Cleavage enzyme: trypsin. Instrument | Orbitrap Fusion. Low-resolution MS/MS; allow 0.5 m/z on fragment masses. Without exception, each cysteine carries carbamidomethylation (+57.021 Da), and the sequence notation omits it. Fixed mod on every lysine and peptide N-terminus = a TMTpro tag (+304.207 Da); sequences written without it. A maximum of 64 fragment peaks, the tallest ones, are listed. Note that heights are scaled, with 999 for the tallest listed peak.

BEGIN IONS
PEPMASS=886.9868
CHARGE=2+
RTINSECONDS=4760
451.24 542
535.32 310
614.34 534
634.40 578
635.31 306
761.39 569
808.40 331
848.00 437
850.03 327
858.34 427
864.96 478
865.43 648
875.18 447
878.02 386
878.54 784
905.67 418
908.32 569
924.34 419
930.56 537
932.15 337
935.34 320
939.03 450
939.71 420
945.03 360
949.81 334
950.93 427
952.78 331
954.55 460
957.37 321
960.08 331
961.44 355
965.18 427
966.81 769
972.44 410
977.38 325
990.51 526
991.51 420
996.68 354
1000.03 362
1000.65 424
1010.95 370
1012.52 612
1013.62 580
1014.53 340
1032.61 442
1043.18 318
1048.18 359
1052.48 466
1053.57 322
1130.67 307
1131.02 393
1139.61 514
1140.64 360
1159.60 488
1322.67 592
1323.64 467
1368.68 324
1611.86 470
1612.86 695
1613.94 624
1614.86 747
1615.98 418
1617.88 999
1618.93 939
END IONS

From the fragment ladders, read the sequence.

The precursor ion at m/z 886.9868 carries charge 2+, so its neutral mass is 1771.959 Da.

For the y series, read from the C-terminus and start from water plus a proton (19.018):
y1 451.24: +432.22 = K(+304.21)
y2 614.34: +163.10 = Y
y3 761.39: +147.05 = F
y ion 1052.48: +291.09 = possibly C(+57.02) + M, or Q + Y (order not shown)
y ion 1139.61: +87.13 = S
End of the y ladder to MH+: 633.36 = an unread stretch

b series, N-terminal end first, starting from the mass of a proton (1.007):
b2 535.32: +534.31 = possibly D + D, or E + T, or M + V, after taking off the terminal +304.21 (order not shown)
b3 634.40: +99.08 = V
b5 808.40: +174.00 = a mass that would fit S + S
b6 865.43: +57.03 = G
b7 1012.52: +147.09 = F
b8 1159.60: +147.08 = F
b9 1322.67: +163.07 = Y
MH+ - H2O - last b ion: 432.29 = K(+304.21)

Given the precursor mass, the b ion at 808.40 and the y ion at 1052.48 break bonds that are 86.91 apart: S

That gives [gap 534.31]VSSGFFYK; these steps do not settle the rest.

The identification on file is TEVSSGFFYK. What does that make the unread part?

534.31 Da is (+304.21)-TE, whose residues add up to 534.297.
Total: 1771.964 Da calculated, 1771.959 Da from the precursor.

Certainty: 0.99
What each peak is:
ion	m/z
y1 +K	451.24
y2 +Y	614.34
y3 +F	761.39
y6 +SGF	1052.48
y7 +S	1139.61
b2 +TE	535.32
b3 +V	634.40
b5 +SS	808.40
b6 +G	865.43
b7 +F	1012.52
b8 +F	1159.60
b9 +Y	1322.67
prec-H2O^2	878.02
b3 M+1	635.31
y6 M+1	1053.57
y7 M+1	1140.64
b9 M+1	1323.64